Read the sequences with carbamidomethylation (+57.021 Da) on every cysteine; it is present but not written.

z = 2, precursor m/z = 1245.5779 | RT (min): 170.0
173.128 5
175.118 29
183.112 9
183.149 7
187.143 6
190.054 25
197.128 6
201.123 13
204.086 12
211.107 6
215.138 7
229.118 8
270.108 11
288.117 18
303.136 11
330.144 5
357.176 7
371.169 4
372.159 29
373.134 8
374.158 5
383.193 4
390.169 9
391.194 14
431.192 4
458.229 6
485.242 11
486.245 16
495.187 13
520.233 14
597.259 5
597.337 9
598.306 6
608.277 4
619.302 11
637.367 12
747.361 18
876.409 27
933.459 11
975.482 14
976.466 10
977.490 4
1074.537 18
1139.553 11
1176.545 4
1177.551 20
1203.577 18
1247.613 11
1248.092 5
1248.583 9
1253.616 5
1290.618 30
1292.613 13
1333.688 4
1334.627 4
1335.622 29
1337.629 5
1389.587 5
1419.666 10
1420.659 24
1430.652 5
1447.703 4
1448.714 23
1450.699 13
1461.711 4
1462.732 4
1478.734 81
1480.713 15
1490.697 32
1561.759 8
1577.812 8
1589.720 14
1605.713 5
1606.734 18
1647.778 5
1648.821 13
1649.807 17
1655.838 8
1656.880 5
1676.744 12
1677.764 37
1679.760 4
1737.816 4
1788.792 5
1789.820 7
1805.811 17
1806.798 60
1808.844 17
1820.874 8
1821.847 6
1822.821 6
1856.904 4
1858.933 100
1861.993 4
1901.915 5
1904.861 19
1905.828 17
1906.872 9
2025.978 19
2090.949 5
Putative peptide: GETLGQVEADAESEVVEQVESER (very high)
Molecular formula: C101H164N28O45; Precursor mass error: +0.3 ppm
Peaks accounted for:
| m/z | ion |
|---|---|
| 175.118 | y1 |
| 270.108 | b3-H2O |
| 288.117 | b3 |
| 357.176 | int. QVE |
| 383.193 | b4-H2O |
| 391.194 | y3 |
| 458.229 | b5 |
| 520.233 | y4 |
| 619.302 | y5 |
| 747.361 | y6 |
| 876.409 | y7 |
| 975.482 | y8 |
| 1074.537 | y9 |
| 1203.577 | y10 |
| 1290.618 | y11 |
| 1419.666 | y12 |
| 1490.697 | y13 |
| 1605.713 | y14 |
| 1676.744 | y15 |
| 1788.792 | y16-NH3 |
| 1805.811 | y16 |
| 1904.861 | y17 |

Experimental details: The material is from Schistosoma mansoni. Experimental condition: material: male posterior third (back end); time: adult, 45 days after mouse infection; sex: male. enzyme=trypsin.